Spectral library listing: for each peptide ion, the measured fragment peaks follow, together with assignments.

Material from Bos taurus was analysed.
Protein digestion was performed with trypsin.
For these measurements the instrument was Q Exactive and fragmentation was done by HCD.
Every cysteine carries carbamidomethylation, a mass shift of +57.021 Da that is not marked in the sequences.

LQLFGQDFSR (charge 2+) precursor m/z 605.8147
147.1127(11)
157.0973(6)
169.1341(7)
173.1287(11)
175.1192(11) y1
183.1491(6)
185.1637(5)
197.1285(11)
201.1229(8)
204.1344(7)
211.1431(5)
214.1543(7) a2
215.1393(20)
223.1073(10)
225.1230(20) b2-17
233.1651(6)
242.1497(56) b2
243.1326(9)
244.1659(10)
251.1025(6)
277.1202(5)
303.9634(7)
304.0035(6)
317.2183(5)
339.2350(5)
353.2357(5)
355.2347(11) b3
383.1811(13)
409.2185(12) y3
423.2332(10)
466.7410(5)
475.2887(7)
536.3177(6)
540.2671(11) y9-18(2+)
546.3198(14)
573.3207(15)
588.3017(5)
597.3225(5)
652.3020(5) y5
661.3278(7)
675.3629(12)
683.3860(13)
686.4008(9)
691.2395(6)
694.2788(12)
695.2733(6)
709.1953(6)
709.3238(35) y6
722.3848(5)
765.3542(5)
793.3428(21)
811.4373(5)
815.4272(6)
822.4337(15)
856.3903(46) y7
864.3843(15)
868.4649(9)
882.5372(15)
910.4019(5)
933.4644(5)
951.4812(5) y8-18
969.4879(100) y8
992.4424(10)
1080.5154(10) y9-17
Match probability: 99%